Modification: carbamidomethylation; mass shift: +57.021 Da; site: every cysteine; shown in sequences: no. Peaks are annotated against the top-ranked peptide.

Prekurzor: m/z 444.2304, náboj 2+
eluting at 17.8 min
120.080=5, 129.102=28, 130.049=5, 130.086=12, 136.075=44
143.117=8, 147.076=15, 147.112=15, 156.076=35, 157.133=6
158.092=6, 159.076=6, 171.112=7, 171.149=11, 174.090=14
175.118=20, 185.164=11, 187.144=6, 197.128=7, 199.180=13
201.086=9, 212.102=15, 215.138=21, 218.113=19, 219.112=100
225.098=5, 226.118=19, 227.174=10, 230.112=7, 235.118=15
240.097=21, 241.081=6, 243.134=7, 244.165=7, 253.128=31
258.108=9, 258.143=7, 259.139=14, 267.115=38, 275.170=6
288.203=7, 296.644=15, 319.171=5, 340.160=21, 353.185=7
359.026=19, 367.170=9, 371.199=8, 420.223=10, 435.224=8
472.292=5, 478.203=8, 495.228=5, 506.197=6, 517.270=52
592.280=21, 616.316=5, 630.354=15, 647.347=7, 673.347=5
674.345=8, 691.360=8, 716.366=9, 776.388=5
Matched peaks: y(1) +R 175.12, y(3) +GS 319.17, y(4) +T 420.22, y(5) +P 517.27, y(5)++ 259.14, y(6) +L 630.35, b(2) +QE 258.11, y(1)-NH3 158.09, b(2)-H2O 240.10, b(2)-NH3 241.08, a(2) 230.11, parent-H2O++ 435.22
Putative peptide: QELPTGSR
How sure: very high, 99%
Competing matches: none
Formula: C36H62N12O14 | Monoisotopic mass: 886.4508 Da | Precursor error: -5.2 ppm | Share of listed intensity explained: 19% | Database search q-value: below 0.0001 | Protein match: Kinesin-like protein KIF23 (Kif23, E9Q5G3) | Species: Mus musculus | Precursor neutral mass: 886.446 Da | Stretches of unproven order: Q1-E2, G6-S7

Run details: Taxon: Mus musculus. Recorded for this sample: material: male germ cells; fraction: fraction 1. Digested with trypsin. Peptides were fragmented with HCD and the spectra were recorded on Q Exactive HF.